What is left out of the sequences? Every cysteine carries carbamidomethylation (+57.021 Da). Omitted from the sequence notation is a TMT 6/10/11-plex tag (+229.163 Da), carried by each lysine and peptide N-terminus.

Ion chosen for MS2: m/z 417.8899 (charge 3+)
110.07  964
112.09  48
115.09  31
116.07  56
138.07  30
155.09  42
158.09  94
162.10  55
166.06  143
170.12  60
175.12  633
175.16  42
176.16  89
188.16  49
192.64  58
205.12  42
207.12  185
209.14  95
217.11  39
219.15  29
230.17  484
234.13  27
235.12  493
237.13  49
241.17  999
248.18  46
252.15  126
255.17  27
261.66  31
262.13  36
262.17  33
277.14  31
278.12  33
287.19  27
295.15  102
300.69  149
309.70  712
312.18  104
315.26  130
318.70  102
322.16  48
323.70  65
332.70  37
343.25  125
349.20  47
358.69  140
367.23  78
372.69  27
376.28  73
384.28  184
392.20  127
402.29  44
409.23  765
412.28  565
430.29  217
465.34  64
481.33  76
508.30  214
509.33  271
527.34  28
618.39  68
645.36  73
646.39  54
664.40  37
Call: LS[+79.9663]PHVPHR
Conf.: firm
Next best: none in contention
Elemental formula: C50[13C]4H88N16[15N]O15P
Theoretical neutral mass: 1250.6488 Da
Error: -0.7 ppm
Intensity explained: 57%
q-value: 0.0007
Source protein: Integrin beta-4 (ITGB4, P16144)
Observed mass: 1250.648 Da
Stretches of unproven order: S2-P3
What each peak is:
110.07: Imm-H
112.09: Imm-R-NH3
158.09: y1-NH3
175.12: y1
205.12: y3^2
207.12: int PH-CO
209.14: int HV-CO
230.17: whole tag
235.12: int PH
237.13: int HV
295.15: y2-NH3
312.18: y2
315.26: a1
323.70: b4-H3PO4^2
343.25: b1
372.69: b4^2
392.20: y3-NH3
409.23: y3
412.28: b2-H3PO4
508.30: y4
509.33: b3-H3PO4
645.36: y5
646.39: b4-H3PO4

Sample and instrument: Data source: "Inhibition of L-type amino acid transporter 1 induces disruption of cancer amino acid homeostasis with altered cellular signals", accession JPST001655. Sample species: Homo sapiens. Sample details: material: biliary tract cancer cells; strain: KKU-213; time: 30 min; extract: Fe(III)-IMAC phosphopeptide enrichment. Peptides were produced with trypsin as the protease. For these measurements the instrument was Q Exactive.